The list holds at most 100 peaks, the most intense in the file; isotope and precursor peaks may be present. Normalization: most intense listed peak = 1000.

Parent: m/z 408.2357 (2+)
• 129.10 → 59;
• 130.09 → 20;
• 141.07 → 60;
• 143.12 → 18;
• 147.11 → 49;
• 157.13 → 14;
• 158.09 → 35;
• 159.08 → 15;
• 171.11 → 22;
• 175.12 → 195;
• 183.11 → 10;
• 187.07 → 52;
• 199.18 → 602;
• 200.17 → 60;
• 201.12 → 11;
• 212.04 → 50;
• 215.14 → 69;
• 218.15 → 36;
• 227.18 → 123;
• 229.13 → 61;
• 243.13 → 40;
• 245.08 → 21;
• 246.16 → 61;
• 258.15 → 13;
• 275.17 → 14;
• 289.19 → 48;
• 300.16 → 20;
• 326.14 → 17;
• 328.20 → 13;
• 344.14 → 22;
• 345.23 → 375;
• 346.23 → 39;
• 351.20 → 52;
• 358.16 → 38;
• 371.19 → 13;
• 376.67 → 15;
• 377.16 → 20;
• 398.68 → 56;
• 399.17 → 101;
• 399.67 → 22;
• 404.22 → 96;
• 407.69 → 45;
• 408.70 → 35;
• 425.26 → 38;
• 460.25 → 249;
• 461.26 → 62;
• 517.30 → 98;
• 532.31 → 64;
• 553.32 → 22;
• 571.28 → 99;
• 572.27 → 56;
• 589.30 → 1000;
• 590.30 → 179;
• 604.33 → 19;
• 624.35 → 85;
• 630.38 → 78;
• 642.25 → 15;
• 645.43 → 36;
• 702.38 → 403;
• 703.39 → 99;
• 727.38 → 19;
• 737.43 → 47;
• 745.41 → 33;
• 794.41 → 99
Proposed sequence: LLEDVAR
Confidence in the match: firm, 99%
Modifications: none | Formula: C35H62N10O12 | Precursor mass error: +2.4 ppm | Backbone bonds with an ion: 6 of 6 | From protein: Kinesin (BruAb1_1029, Q57DA5) | Precursor neutral mass: 814.457 Da
Explained peaks: internal VA-CO = 143.12, y1-NH3 = 158.09, internal VA = 171.11, y1 = 175.12, a2 = 199.18, internal LE-CO = 215.14, b2 = 227.18, y2-NH3 = 229.13, internal LE = 243.13, internal ED = 245.08, y2 = 246.16, internal EDV-H2O = 326.14, y3-NH3 = 328.20, internal EDV = 344.14, y3 = 345.23, y3 iso1 = 346.23, internal LED = 358.16, y4 = 460.25, y5-H2O = 571.28, y5-NH3 = 572.27, y5 = 589.30, y5 iso1 = 590.30, y6 = 702.38, y6 iso1 = 703.39
Probably mixed in: ADLIDAAK (2+), giving y1 = 147.11, b2 = 187.07, y2 = 218.15, y3 = 289.19, b3 = 300.16, y4 = 404.22, y5 = 517.30, y6 = 630.38, y7 = 745.41

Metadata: Sampled organism(s): Brucella abortus. Sample details: strain: 104-M; material: cells. Proteins were cut into peptides with trypsin. Instrument used: Q Exactive.